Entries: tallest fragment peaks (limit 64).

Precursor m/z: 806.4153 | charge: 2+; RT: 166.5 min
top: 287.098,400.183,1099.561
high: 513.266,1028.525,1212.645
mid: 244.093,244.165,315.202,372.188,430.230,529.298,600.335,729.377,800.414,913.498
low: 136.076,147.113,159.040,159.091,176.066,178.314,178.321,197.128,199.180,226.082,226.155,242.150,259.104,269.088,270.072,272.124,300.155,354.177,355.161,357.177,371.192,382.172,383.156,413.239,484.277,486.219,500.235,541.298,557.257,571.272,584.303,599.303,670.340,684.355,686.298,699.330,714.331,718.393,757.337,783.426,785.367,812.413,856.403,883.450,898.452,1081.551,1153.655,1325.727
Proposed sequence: (+43.01)-DQLIADLAEAVDAPK - high
Theoretical neutral mass: 1610.8152 Da | Mass error: +0.5 ppm | Precursor neutral mass: 1610.816 Da
Ion assignments: 287.098 -> b_2; 400.183 -> b_3; 1099.561 -> y_11; 1212.645 -> y_12; 1028.525 -> y_10; 513.266 -> b_4; 800.414 -> y_8; 244.165 -> y_2; 913.498 -> y_9; 729.377 -> y_7; 430.230 -> y_4; 315.202 -> y_3; 372.188 -> a_3; 600.335 -> y_6; 529.298 -> y_5; 584.303 -> b_5; 159.040 -> b_1; 1325.727 -> y_13; 699.330 -> b_6; 259.104 -> a_2; 357.177 -> int(AVDA); 269.088 -> b_2-H2O; 812.413 -> b_7; 300.155 -> int(IAD); 270.072 -> b_2-NH3; 1081.551 -> y_11-H2O; 382.172 -> b_3-H2O; 226.155 -> y_2-H2O; 147.113 -> y_1; 883.450 -> b_8; 383.156 -> b_3-NH3; 371.192 -> int(ADLA); 413.239 -> int(LIAD); 242.150 -> int(QL); 272.124 -> int(AEA); 718.393 -> y_14-H2O²⁺

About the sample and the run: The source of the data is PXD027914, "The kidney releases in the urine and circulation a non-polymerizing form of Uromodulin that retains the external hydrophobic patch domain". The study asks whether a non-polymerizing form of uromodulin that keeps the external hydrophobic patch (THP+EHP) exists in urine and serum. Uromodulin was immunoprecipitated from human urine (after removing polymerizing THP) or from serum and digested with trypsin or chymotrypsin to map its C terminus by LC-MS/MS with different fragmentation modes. The proteins were cleaved with trypsin. Peptide fragmentation: HCD.